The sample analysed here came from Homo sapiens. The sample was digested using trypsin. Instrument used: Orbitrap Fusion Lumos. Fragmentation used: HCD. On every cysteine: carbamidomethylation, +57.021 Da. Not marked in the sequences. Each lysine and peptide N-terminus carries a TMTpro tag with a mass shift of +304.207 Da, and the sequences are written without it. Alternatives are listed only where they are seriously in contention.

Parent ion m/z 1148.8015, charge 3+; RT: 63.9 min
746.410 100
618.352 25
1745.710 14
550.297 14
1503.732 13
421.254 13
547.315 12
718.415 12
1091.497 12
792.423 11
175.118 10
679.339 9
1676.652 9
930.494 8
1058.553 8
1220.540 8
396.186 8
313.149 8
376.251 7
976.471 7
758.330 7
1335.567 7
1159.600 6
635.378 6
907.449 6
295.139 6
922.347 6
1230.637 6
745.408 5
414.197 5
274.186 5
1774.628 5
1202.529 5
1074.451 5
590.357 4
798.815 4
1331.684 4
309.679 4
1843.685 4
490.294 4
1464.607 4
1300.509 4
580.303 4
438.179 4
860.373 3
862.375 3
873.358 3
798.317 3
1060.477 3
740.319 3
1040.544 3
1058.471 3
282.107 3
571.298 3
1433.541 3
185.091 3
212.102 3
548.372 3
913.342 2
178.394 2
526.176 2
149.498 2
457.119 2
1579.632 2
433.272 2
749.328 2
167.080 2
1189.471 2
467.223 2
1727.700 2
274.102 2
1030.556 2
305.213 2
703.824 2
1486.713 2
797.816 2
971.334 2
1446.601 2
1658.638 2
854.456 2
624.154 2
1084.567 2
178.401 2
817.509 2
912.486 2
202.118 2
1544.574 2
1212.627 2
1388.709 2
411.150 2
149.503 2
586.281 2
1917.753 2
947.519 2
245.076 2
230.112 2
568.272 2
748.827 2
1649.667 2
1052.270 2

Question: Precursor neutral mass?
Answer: Applying (m/z − 1.00728) × 3 yields 3443.383 Da.

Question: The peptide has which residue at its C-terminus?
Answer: Arginine, written R.

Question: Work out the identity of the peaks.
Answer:
| m/z | ion |
|---|---|
| 175.118 | y1+ +R |
| 274.186 | y2+ +V |
| 421.254 | y3+ +F |
| 550.297 | y4+ +E |
| 679.339 | y5+ +E |
| 792.423 | y6+ +L |
| 907.449 | y7+ +D |
| 1074.451 | y8+ +S[Phospho] |
| 1189.471 | y9+ +D |
| 1433.541 | y11+ +DE |
| 971.334 | y15++ |
| 376.251 | b1+ +A |
| 433.272 | b2+ +G |
| 490.294 | b3+ +G |
| 547.315 | b4+ +G |
| 618.352 | b5+ +A |
| 746.410 | b6+ +Q |
| 930.494 | b8+ +PS |
| 1058.553 | b9+ +Q |
| 1159.600 | b10+ +T |
| 1230.637 | b11+ +A |
| 1331.684 | b12+ +T |
| 1388.709 | b13+ +G |
| 1503.732 | b14+ +D |
| 976.471 | y8-H3PO4+ |
| 1091.497 | y9-H3PO4+ |
| 1220.540 | y10-H3PO4+ |
| 1300.509 | y10-H2O+ |
| 1335.567 | y11-H3PO4+ |
| 1464.607 | y12-H3PO4+ |
| 1544.574 | y12-H2O+ |
| 1579.632 | y13-H3PO4+ |
| 1843.685 | y15-H3PO4+ |
| 922.347 | y15-H3PO4++ |
| 912.486 | b8-H2O+ |
| 1040.544 | b9-H2O+ |
| 1212.627 | b11-H2O+ |
| 1486.713 | b14-NH3+ |
| 590.357 | a5+ |
| 718.415 | a6+ |
| 1030.556 | a9+ |
| 167.080 | PS-H2O internal |
| 185.091 | PS internal |
| 202.118 | QT-CO internal |
| 212.102 | QT-H2O internal |
| 230.112 | QT internal |
| 245.076 | DE internal |
| 274.102 | TGD internal |
| 295.139 | QPS-H2O internal |
| 313.149 | QPS internal |
| 414.197 | PSQT internal |
| 586.281 | PSQTAT internal |
| 624.154 | PS[Phospho]DED internal |
| 305.213 | cleaved tag |

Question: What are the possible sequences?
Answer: AGGGAQPSQTATGDPS[Phospho]DEDEDS[Phospho]DLEEFVR
Reliability: firm
Runners-up: none found

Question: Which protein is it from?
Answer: UV-stimulated scaffold protein A (UVSSA, Q2YD98), residues 266 to 294.

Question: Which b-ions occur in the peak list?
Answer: b1, b2, b3, b4, b5, b6, b8, b9, b10, b11, b12, b13 and b14.